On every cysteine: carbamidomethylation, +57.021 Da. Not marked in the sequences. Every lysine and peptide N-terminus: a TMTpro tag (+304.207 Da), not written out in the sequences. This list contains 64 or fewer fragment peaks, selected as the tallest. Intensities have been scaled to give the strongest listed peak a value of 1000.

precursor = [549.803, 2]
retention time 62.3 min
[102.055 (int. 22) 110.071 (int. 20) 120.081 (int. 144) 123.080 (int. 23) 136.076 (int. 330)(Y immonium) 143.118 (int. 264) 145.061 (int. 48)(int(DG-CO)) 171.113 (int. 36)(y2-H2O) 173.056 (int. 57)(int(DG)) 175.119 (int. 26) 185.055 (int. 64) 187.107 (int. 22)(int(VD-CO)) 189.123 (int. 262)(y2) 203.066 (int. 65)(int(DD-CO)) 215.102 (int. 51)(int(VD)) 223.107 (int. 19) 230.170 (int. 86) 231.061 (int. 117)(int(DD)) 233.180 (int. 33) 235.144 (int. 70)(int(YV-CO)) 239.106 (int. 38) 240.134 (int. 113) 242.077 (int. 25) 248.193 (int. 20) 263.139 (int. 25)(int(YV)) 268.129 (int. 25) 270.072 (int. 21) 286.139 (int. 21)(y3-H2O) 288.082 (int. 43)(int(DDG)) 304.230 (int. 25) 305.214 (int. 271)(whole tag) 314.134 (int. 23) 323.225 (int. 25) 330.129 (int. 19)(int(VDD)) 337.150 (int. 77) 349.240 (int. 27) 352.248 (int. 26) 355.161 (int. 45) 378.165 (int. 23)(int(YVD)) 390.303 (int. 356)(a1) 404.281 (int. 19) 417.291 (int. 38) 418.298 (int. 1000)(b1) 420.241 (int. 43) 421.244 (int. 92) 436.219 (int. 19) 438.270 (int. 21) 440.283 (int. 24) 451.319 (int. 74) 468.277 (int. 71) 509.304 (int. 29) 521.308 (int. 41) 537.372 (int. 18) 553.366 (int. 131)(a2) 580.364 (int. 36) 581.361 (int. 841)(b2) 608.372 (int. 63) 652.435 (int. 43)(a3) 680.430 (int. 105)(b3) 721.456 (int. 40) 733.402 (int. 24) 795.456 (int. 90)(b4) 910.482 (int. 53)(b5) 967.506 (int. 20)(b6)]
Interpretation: IYVDDGL, confident, 98%
Modified residues: only the fixed ones; Species: Homo sapiens; Observed mass: 1097.591 Da; Specificity: one end was not made by the enzyme; Order not shown by the fragments: none

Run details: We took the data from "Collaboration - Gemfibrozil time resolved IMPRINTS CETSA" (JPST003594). The biological material was derived from Homo sapiens. Time-resolved IMPRINTS-CETSA (thermal shift proteomics) study of PC3 prostate cancer cells treated with 1 mM gemfibrozil, to find proteins whose thermal stability changes over time after treatment. DMSO control and four treatment times (30 min, 2 h, 6 h, 12 h) in three biological replicates were TMT16-multiplexed per heating temperature and fractionated before LC-MS. Experimental condition: strain: PC3; fraction: 5. The peptides come from proteins digested with trypsin. Note that the data were acquired on Q Exactive with HCD fragmentation.